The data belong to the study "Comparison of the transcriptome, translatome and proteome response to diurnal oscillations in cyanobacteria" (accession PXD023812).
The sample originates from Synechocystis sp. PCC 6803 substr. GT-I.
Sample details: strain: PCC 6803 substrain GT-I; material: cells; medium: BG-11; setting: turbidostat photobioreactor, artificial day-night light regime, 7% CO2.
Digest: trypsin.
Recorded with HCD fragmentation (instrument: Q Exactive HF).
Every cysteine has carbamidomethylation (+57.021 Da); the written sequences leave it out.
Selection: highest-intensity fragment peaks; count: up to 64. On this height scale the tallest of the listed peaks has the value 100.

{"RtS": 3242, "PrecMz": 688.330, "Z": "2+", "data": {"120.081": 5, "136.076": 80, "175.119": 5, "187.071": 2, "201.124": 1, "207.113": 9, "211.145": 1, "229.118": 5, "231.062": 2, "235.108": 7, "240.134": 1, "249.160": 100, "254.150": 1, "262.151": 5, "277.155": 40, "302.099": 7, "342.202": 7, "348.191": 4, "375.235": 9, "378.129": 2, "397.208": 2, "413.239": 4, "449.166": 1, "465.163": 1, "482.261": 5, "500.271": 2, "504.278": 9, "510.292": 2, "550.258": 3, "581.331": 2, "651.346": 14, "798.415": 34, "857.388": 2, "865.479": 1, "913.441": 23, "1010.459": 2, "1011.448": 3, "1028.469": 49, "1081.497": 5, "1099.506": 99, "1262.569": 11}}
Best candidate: LYAN[Deamidated]DFFELSR [99%]
Modified residues: deamidation on N4; Elemental formula: C64H90N14O20; Matched intensity: 94%; Cleavages seen: 10 of 10; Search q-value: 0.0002; Source protein: Ferredoxin--nitrite reductase (nirA, Q55366)
Peak labels: 175.119 -> y1; 262.151 -> y2; 375.235 -> y3; 504.278 -> y4; 651.346 -> y5; 798.415 -> y6; 913.441 -> y7; 1028.469 -> y8; 1099.506 -> y9; 550.258 -> y9^2+; 1262.569 -> y10; 277.155 -> b2; 348.191 -> b3; 1010.459 -> y8-H2O; 1011.448 -> y8-NH3; 1081.497 -> y9-H2O; 249.160 -> a2; 187.071 -> int. AN[Deamidated]; 201.124 -> int. LS; 207.113 -> int. YA-CO; 231.062 -> int. N[Deamidated]D; 235.108 -> int. YA; 302.099 -> int. AN[Deamidated]D; 378.129 -> int. N[Deamidated]DF; 449.166 -> int. AN[Deamidated]DF; 465.163 -> int. YAN[Deamidated]D; 120.081 -> imm. F; 136.076 -> imm. Y